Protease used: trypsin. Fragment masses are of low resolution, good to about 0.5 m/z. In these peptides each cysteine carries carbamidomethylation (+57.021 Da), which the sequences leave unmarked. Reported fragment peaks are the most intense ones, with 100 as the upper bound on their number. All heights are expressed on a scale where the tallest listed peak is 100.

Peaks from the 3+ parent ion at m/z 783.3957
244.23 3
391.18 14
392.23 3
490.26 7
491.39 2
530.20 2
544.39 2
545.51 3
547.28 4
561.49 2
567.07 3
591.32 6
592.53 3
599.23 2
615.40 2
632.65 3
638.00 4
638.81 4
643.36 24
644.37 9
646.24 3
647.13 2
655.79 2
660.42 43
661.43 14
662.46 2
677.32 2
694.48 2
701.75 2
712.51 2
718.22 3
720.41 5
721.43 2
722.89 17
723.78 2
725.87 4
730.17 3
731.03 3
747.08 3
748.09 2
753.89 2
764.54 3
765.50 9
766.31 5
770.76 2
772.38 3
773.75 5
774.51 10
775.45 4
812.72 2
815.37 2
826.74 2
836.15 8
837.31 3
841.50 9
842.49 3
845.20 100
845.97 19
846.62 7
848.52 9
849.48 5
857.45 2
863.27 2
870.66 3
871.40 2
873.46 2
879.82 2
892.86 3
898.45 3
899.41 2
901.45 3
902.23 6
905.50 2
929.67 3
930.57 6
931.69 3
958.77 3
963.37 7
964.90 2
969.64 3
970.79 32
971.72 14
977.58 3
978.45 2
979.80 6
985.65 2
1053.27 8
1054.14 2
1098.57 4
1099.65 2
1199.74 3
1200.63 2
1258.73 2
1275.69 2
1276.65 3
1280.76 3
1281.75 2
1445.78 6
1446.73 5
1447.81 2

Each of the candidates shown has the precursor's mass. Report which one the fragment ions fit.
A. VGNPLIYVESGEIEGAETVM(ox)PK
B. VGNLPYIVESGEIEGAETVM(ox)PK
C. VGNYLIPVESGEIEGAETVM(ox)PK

Select C (VGNYLIPVESGEIEGAETVM(ox)PK). b and y ions matched in the spectrum: 13 for A, 14 for B and 17 for C.

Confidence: confident
Peak assignments: 845.20 -> y16 2+ | 660.42 -> b6 | 970.79 -> b19-H2O 2+ | 643.36 -> b6-NH3 | 661.43 -> b6 13C | 391.18 -> y3 | 774.51 -> y7-NH3 | 644.37 -> b6-NH3 13C | 848.52 -> y8 | 836.15 -> y16-H2O 2+ | 1053.27 -> b20 2+ | 490.26 -> y4 | 591.32 -> y5 | 720.41 -> y6 | 849.48 -> y8 13C | 638.81 -> y12 2+ | 547.28 -> b5 | 775.45 -> y7-NH3 13C | 977.58 -> y9 | 244.23 -> y2 | 901.45 -> y17 2+ | 392.23 -> y3 13C | 1276.65 -> y12 | 721.43 -> y6 13C | 491.39 -> y4 13C | 985.65 -> b9 | 1258.73 -> b12 | 978.45 -> y9 13C